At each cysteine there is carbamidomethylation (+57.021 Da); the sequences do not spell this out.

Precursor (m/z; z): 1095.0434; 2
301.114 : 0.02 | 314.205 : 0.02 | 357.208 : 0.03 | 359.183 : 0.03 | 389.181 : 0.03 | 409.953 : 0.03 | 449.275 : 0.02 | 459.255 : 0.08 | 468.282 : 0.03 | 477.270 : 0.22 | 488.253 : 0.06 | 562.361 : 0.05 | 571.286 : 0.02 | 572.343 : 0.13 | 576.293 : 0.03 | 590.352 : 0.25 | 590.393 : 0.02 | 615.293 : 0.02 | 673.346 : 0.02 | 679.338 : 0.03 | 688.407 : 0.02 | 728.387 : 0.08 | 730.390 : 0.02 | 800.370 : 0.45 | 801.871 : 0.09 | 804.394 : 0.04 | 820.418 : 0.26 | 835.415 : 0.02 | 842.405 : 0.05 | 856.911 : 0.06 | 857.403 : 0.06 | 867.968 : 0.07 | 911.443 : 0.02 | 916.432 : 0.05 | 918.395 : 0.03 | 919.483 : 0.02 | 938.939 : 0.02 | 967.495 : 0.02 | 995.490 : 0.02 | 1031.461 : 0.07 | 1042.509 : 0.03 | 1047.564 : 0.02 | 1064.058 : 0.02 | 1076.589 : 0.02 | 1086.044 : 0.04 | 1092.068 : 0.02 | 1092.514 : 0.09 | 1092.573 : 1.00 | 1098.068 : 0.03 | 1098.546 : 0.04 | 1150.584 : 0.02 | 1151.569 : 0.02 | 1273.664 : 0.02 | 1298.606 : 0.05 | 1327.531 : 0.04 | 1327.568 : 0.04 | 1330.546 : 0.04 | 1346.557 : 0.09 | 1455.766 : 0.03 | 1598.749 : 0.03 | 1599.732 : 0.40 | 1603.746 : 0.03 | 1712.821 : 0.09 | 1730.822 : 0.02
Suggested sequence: SILYIPGM[Oxidation]GPLN[Deamidated]NEDVTNPK (high, 85%)
Mods: oxidation on M8 and deamidation on N12 | Mass error: +0.0 ppm | Matched intensity: 43% | Backbone bonds with an ion: 8 of 19 | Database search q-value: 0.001
Ion assignments: 314.205 is b3; 449.275 is a4; 459.255 is y4; 477.270 is b4; 562.361 is a5; 572.343 is b5-H2O; 590.352 is b5; 673.346 is y6; 800.370 is y15²⁺; 856.911 is y16²⁺; 916.432 is y8; 1031.461 is y9; 1042.509 is y19-H2O²⁺; 1086.044 is p-H2O²⁺; 1273.664 is b12; 1298.606 is y12; 1599.732 is y15; 1712.821 is y16; 1730.822 is b16

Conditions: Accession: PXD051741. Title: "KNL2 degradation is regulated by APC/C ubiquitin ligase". The sample analysed here came from Arabidopsis thaliana. Protease for the digest: trypsin. MS instrument: maXis.